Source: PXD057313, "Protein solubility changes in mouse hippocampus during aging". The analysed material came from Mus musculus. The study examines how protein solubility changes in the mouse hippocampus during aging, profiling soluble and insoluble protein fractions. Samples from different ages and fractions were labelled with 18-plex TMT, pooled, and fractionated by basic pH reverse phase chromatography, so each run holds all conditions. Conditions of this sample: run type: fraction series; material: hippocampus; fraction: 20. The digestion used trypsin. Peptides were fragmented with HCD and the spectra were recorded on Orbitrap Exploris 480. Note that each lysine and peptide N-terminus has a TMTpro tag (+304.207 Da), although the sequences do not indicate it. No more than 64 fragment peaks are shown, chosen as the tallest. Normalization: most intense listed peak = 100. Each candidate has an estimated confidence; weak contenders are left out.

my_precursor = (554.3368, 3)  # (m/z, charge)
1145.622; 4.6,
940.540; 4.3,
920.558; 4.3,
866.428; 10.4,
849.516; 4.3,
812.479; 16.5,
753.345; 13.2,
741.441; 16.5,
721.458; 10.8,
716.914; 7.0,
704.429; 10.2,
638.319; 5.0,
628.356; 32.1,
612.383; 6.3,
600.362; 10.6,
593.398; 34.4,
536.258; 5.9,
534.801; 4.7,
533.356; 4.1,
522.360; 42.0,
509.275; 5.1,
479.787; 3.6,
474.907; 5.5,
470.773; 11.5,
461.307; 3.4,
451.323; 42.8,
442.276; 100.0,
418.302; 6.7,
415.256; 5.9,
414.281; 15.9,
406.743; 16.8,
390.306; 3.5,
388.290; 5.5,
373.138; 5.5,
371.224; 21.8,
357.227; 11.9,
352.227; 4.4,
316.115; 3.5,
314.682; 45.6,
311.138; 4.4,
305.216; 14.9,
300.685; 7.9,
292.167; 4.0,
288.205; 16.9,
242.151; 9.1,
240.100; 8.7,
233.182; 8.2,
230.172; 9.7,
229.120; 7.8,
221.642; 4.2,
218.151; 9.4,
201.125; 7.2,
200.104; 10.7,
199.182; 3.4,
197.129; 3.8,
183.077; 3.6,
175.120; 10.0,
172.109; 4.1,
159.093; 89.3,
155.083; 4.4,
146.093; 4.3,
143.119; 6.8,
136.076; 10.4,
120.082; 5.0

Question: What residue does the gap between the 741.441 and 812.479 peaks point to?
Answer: That is a gap of 71.038, so it matches alanine (A) (residue mass 71.037).

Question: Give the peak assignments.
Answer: Imm-W 159.093 | AQ-CO internal 172.109 | AQ internal 200.104 | b1++ 221.642 | cleaved tag 305.216 | b2++ 314.682 | b3++ 371.224 | b4++ 406.743 | a1 414.281 | b1 442.276 | y1 451.323 | b5++ 470.773 | y2 522.360 | b6++ 534.801 | y3 593.398 | a2 600.362 | b2 628.356 | y4-NH3 704.429 | y4 721.458 | b3 741.441 | b4 812.479 | y5 849.516 | y6 920.558 | b5 940.540

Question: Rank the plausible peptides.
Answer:
1. HWLAQQAAK | 0.99

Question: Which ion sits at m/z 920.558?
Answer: That peak, m/z 920.558, is y6: the last 6 residues (AQQAAK), charge 1+.